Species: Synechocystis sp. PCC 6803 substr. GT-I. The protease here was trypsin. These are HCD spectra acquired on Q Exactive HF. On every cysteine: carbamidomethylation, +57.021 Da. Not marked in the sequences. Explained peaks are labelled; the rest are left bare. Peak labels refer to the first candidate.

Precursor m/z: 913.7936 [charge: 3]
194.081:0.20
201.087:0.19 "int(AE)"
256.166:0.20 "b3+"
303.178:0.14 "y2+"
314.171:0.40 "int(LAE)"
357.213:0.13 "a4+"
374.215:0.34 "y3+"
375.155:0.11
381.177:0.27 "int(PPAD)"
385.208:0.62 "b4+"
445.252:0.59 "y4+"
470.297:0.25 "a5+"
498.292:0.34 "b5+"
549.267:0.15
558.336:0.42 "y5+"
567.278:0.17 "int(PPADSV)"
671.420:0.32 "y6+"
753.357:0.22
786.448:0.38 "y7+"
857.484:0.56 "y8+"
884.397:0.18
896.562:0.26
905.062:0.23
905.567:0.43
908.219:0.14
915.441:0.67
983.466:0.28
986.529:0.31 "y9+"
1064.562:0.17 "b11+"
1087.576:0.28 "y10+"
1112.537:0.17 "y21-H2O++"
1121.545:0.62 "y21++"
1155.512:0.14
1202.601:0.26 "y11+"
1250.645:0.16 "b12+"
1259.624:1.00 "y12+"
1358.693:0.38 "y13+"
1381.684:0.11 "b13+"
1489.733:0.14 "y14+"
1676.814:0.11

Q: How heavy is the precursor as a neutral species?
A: Multiplying (m/z − 1.00728) by 3 gives a neutral mass of 2738.359 Da.

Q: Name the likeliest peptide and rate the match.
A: ALAELPPADSVWMVGDTEADILAAQR 0.99

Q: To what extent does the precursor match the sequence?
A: Error in ppm: +0.2 (calculated m/z 913.7935).